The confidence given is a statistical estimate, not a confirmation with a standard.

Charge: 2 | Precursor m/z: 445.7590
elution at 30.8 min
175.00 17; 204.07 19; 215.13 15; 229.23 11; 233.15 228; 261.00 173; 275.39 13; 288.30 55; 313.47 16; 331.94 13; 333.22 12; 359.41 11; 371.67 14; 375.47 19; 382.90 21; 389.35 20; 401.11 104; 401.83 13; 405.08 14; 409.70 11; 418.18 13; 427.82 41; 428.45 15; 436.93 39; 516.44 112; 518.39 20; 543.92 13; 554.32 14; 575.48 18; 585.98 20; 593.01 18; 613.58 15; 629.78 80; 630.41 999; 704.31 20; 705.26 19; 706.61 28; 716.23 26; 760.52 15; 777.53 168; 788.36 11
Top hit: IFNDIIR
Probability: 0.99
Mods: none; Calculated mass: 889.5022 Da; Precursor error: +1.5 ppm; Bond coverage: 6 of 6; Protein match: Beta sliding clamp (dnaN, A0A136WID9); Position in protein: 74-80; Organism: Anaerotignum neopropionicum
Ions assigned:
288.30 y2
401.11 y3
516.44 y4
630.41 y5
777.53 y6
261.00 b2
716.23 b6
233.15 a2
436.93 p-H2O(2+)

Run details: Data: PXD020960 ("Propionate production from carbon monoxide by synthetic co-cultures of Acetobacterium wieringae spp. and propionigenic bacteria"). Species in the dataset: Acetobacterium wieringae and Anaerotignum neopropionicum DSM 3847. The sample: strain: Acetobacterium wieringae strain JM + Anaerotignum neopropionicum DSM 3847; material: cell pellet; treatment: carbon monoxide with 20 mM acetate; medium: basal medium with 1 mM formate, 0.1 g/L yeast extract, 20 mM acetate, CO/N2/CO2 (50:30:20) headspace; time: day 15; extract: SDS lysate, in-gel trypsin digest; fraction: gel slice 1. The proteins underwent trypsin digestion. The peptide ions were fragmented by CID; the mass spectrometer was LTQ Orbitrap. Fragment masses are of low resolution, good to about 0.5 m/z.